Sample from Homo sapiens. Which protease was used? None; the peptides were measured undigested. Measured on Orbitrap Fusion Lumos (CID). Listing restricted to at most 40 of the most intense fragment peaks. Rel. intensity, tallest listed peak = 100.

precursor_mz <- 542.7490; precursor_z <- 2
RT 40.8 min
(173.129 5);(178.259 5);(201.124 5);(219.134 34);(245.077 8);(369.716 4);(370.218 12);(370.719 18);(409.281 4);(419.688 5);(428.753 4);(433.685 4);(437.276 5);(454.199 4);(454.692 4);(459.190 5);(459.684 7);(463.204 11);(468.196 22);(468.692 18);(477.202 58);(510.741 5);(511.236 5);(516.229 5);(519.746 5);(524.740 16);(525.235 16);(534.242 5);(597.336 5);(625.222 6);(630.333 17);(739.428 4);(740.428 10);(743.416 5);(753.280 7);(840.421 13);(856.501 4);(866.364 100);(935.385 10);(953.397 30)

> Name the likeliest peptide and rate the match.
DENEHQLSL
Certainty: 99%

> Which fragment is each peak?
219.134 [y2], 597.336 [y5], 840.421 [y7], 245.077 [b2], 625.222 [b5], 753.280 [b6], 866.364 [b7], 433.685 [b7(2+)], 953.397 [b8], 477.202 [b8(2+)], 201.124 [y2-H2O], 935.385 [b8-H2O], 468.196 [b8-H2O(2+)], 468.692 [b8-NH3(2+)]

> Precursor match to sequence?
Compared with the calculated m/z (542.7489), the error amounts to +0.2 ppm.

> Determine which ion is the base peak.
The signal at m/z 866.364 is annotated b7: the first 7 residues (DENEHQL), charge 1+.

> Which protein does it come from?
Nucleophosmin (NPM1, P06748), residues 36 to 44.